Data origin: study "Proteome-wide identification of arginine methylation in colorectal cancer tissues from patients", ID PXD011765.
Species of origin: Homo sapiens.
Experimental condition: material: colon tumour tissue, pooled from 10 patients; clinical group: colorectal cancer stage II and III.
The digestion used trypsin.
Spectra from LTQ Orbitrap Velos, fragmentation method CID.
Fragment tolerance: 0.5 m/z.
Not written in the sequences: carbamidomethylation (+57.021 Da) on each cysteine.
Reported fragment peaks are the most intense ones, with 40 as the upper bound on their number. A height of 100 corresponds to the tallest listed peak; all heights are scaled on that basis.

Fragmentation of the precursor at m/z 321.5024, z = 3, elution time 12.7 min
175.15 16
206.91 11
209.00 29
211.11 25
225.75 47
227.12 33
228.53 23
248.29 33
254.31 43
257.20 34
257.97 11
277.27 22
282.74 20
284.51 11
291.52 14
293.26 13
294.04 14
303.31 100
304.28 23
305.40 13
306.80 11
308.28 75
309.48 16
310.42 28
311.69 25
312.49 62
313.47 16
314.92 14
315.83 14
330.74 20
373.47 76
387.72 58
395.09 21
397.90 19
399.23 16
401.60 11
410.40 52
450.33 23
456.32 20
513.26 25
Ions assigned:
  175.15 y1
  225.75 y3++
  254.31 y4++
  257.20 a3 or b7++
  282.74 y5++
  303.31 y2
  395.09 b9++
  399.23 b5
  450.33 y3
  456.32 b6
  513.26 b7
Putative peptide: GR[Methyl]GGGGGFQR - 99%
Modifications: methylation on R2 | Molecular formula: C39H63N17O12 | Mass error: +1.2 ppm | Share of listed intensity explained: 32% | Bond coverage: 5 of 9 | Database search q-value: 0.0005 | Source protein: Heterogeneous nuclear ribonucleoprotein U-like protein 1 (HNRNPUL1, Q9BUJ2)